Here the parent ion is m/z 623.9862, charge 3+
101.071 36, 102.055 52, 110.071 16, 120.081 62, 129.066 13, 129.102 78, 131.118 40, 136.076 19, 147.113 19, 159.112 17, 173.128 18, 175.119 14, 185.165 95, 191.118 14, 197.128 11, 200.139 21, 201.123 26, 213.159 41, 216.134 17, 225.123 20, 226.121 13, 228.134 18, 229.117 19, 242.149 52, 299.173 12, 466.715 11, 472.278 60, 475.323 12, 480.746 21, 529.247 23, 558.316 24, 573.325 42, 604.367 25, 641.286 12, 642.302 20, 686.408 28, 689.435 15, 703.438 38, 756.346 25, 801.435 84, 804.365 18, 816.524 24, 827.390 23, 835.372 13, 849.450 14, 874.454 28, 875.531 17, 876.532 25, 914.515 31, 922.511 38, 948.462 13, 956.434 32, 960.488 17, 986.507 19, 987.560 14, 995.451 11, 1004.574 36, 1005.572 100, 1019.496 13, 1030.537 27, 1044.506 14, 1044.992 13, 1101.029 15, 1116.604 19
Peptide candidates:
#1 VTDPTGAGGAEIDITPVEK	confident
Chemical formula: C80H132N20O31; Monoisotopic mass: 1868.9367 Da; Precursor error: +0.0 ppm; Precursor neutral mass: 1868.937 Da; Residues whose order the peaks leave open: V1-T2, D3-A7, P16-E18
Ions assigned:
imm E 102.06
y1-H2O 129.10
y1 147.11
a2 173.13
b2 201.12
y4 472.28
y5 573.33
b7 642.30
y6 686.41
b9 756.35
y7 801.44
b10 827.39
y8 914.52
b11 956.43
Likely co-fragmented peptide: VLFGREEGQQQGEERLQESVIVEISKK, 5+, precursor 623.93. Ions: b2 213.16, y4 475.32, y5 604.37, y6 703.44, y7 816.52

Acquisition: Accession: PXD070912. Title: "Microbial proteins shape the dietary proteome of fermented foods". Sample details: material: tempeh; extract: SDS lysate, S-Trap tryptic peptides. enzyme=trypsin. Instrument = Orbitrap Exploris 480; fragmentation = HCD.